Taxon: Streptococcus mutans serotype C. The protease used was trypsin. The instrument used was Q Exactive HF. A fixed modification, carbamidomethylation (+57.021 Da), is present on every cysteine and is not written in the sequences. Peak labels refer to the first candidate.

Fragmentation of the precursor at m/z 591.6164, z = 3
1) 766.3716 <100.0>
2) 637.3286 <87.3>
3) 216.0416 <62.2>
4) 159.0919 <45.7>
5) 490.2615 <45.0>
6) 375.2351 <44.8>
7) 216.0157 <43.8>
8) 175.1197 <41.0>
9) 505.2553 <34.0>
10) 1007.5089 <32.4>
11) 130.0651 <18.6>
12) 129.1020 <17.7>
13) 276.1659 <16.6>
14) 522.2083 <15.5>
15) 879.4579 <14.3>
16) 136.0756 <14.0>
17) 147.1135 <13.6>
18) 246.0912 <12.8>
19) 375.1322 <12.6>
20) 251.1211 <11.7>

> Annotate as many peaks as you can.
{"175.1197": "y1", "276.1659": "y2", "375.2351": "y3", "490.2615": "y4", "637.3286": "y5", "766.3716": "y6", "879.4579": "y7", "1007.5089": "y9", "522.2083": "b4", "251.1211": "a2", "375.1322": "QDM internal"}

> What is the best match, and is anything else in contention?
- MFQDMIGAIEFDVTR [confident, 99%]

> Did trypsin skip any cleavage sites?
It has none.